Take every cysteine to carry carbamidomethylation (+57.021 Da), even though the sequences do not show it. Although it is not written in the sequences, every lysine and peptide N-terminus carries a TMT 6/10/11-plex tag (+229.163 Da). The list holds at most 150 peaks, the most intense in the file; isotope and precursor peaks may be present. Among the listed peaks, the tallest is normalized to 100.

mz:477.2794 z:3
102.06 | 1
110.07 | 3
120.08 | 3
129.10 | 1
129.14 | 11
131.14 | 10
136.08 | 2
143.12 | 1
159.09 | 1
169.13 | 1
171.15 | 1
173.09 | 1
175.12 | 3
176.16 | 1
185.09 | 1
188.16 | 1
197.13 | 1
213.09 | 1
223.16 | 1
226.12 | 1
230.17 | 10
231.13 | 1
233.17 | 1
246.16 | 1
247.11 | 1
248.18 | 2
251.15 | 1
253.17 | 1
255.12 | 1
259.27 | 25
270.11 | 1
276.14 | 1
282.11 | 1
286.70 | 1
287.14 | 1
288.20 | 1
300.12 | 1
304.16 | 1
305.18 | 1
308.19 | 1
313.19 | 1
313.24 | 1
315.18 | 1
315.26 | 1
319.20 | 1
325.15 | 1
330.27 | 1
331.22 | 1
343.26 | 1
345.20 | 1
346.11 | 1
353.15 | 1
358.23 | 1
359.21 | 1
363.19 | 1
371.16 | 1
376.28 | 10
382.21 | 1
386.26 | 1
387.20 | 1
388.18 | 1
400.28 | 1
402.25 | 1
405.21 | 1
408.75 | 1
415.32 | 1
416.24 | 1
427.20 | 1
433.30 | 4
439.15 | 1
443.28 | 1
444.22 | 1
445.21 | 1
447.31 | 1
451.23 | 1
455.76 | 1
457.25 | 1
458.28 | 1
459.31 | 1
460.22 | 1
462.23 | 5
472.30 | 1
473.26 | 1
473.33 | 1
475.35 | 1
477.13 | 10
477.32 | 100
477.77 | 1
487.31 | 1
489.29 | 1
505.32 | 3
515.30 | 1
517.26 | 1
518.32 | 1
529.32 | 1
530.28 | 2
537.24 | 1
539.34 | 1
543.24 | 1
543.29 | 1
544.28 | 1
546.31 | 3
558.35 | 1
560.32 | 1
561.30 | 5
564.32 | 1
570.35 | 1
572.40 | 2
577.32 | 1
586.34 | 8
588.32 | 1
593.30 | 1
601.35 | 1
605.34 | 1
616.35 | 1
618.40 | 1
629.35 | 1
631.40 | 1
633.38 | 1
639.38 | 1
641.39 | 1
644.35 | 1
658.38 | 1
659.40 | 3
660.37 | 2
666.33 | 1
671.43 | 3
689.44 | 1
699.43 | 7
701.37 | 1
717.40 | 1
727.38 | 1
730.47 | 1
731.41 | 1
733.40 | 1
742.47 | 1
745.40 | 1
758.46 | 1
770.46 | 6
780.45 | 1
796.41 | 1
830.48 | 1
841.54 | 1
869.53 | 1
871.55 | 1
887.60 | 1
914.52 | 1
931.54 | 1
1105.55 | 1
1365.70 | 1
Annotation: 102.06: immonium E, 129.14: reporter ion, 131.14: reporter ion, 175.12: y1, 230.17: cleaved tag, 287.14: y2-NH3, 304.16: y2, 331.22: a1, 359.21: b1, 387.20: y3-H2O, 388.18: y3-NH3, 405.21: y3, 444.22: y4-H2O, 445.21: y4-NH3, 462.23: y4, 472.30: b2, 529.32: b3, 543.29: y5-H2O, 544.28: y5-NH3, 558.35: a4, 561.30: y5, 586.34: b4, 660.37: y6, 671.43: a5, 699.43: b5, 731.41: y7, 742.47: a6, 770.46: b6, 841.54: a7, 869.53: b7
Matches:
#1 ELGGLAVVGTER (confident, 99%)
Modified residues: only the fixed ones
Calculated mass: 1428.8139 Da
Error: +1.7 ppm
Share of listed intensity explained: 26%
Protein match: Protein translocase subunit SecA (secA, P28366)
Protein's organism: Bacillus subtilis
Order not fixed by the main ion series: none

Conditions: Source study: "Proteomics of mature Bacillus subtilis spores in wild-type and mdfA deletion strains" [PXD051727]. Derived from Bacillus subtilis PY79. The digestion used trypsin. The measurements were made on Orbitrap Fusion.